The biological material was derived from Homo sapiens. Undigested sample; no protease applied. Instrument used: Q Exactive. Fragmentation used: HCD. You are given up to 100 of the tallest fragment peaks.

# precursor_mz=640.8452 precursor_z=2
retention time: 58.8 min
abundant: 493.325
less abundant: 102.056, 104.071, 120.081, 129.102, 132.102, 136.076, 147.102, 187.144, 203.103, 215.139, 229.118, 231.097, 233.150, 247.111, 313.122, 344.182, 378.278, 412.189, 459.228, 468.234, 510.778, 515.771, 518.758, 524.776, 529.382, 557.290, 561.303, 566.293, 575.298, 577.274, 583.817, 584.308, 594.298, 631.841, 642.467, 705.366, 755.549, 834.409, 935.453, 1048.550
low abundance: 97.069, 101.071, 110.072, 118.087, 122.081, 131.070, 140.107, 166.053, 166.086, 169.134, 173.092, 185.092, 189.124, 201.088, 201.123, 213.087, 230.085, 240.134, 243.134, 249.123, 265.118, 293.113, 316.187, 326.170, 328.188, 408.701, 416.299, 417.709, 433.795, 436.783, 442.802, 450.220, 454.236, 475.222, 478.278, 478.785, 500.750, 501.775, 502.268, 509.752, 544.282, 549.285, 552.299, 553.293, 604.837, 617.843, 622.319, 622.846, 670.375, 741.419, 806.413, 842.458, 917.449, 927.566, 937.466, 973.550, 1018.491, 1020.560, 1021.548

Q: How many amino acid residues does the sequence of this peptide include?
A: 11 residues in total.

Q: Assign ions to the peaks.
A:
y1 132.102
y2 233.150
b5 577.274
b6 705.366
b7 834.409
b7 2+ 417.709
b8 935.453
b8 2+ 468.234
b9 1048.550
b9 2+ 524.776
b10 2+ 575.298
y2-H2O 215.139
b4-H2O 412.189
b6-H2O 2+ 344.182
b7-H2O 2+ 408.701
b8-H2O 917.449
b8-H2O 2+ 459.228
b9-H2O 2+ 515.771
b10-H2O 2+ 566.293
a7 806.413
p-H2O 2+ 631.841
internal TIT 316.187
imm E 102.056
imm F 120.081

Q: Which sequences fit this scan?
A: REGSFKETITL
P(correct): 99%